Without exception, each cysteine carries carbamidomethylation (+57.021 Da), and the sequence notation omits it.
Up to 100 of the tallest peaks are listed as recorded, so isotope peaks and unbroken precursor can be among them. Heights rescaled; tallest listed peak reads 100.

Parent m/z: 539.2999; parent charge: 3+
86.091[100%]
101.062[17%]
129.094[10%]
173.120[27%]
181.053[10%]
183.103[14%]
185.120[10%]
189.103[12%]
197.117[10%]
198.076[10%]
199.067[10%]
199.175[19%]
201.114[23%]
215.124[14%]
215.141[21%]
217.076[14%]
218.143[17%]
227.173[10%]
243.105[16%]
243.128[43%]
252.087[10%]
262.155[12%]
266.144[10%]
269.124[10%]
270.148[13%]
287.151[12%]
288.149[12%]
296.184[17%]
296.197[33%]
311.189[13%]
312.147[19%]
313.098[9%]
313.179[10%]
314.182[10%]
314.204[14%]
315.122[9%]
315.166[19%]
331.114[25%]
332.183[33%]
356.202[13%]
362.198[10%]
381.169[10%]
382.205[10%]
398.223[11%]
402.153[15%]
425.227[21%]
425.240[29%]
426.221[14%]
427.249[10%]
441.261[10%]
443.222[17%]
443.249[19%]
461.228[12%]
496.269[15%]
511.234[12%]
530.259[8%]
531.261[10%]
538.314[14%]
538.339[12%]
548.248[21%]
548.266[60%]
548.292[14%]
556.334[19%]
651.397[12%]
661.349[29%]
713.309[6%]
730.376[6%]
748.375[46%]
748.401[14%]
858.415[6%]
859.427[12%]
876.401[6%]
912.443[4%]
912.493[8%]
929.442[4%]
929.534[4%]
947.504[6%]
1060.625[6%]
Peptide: LSLIELAQSISENAK
Match probability: 90%
PTMs: none
Monoisotopic mass: 1614.8829 Da
Matched intensity: 27%
Cleavages seen: 6 of 14
Protein match: Dihydrolipoyllysine-residue acetyltransferase component of acetoin cleaving system (acoC, O31550)
Order not shown by the fragments: L1-L3, I4-E5, L6-Q8, E12-K15
Peaks accounted for:
296.20  b3-H2O+
314.18  y3-H2O+
314.20  b3+
315.17  y3-NH3+
427.25  int(IELA)
443.22  y4-H2O+
443.25  int(SLIE)
461.23  y4+
530.26  y5-H2O+
548.27  y5+
556.33  b5+
651.40  b6-H2O+
661.35  y6+
730.38  y7-H2O+
748.38  y7+
858.42  y8-H2O+
859.43  y8-NH3+

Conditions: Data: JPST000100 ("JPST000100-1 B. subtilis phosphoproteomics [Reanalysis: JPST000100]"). The sample was sourced from Bacillus subtilis. Conditions of this sample: extract: phosphopeptide enrichment. The sample was digested using trypsin. Which instrument? TripleTOF 5600.